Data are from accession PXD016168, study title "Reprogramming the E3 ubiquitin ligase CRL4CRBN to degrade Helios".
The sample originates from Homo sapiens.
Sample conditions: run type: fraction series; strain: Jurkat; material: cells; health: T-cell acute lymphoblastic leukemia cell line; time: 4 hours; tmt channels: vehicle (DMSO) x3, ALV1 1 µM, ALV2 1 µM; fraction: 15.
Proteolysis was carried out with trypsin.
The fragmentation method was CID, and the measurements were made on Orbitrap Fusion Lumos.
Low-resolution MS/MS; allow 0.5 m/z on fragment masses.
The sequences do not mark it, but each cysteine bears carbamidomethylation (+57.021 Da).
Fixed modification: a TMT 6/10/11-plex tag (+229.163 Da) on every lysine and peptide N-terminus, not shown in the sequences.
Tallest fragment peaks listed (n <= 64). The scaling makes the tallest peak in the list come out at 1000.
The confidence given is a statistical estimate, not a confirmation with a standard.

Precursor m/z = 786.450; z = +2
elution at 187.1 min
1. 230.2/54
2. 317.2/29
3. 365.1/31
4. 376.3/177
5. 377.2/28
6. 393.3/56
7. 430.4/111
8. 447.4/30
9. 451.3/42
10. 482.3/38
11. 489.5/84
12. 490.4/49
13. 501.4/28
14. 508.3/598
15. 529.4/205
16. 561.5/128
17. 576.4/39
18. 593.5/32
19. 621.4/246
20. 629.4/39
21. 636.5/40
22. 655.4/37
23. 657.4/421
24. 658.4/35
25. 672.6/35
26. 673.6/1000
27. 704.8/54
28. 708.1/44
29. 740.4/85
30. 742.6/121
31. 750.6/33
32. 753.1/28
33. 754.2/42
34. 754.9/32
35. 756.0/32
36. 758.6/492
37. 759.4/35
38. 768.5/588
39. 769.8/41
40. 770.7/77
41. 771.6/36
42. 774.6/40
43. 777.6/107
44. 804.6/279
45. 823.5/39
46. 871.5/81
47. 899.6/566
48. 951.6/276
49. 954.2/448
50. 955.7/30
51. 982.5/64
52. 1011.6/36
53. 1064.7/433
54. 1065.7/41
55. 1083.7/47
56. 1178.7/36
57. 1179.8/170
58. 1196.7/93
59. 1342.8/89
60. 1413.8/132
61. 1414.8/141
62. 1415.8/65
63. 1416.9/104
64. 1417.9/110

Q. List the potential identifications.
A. YDLFMPSLK
Probability correct: 0.95

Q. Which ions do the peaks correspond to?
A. y1 (376.3); y1 isotope (377.2); b1 (393.3); y2 (489.5); b2 (508.3); y3 (576.4); a3 (593.5); b3 (621.4); y4 (673.6); a4 (740.4); b4 (768.5); precursor-H2O++ (777.6); y5 (804.6); a5 (871.5); b5 (899.6); y6 (951.6); y7 (1064.7); b7 (1083.7); b8-H2O (1178.7); y8 (1179.8); b8 (1196.7)

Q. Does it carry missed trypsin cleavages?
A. None were missed.

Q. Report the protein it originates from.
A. Importin-5 (IPO5, O00410), residues 531 to 539; number of other genes with the same peptide: 1.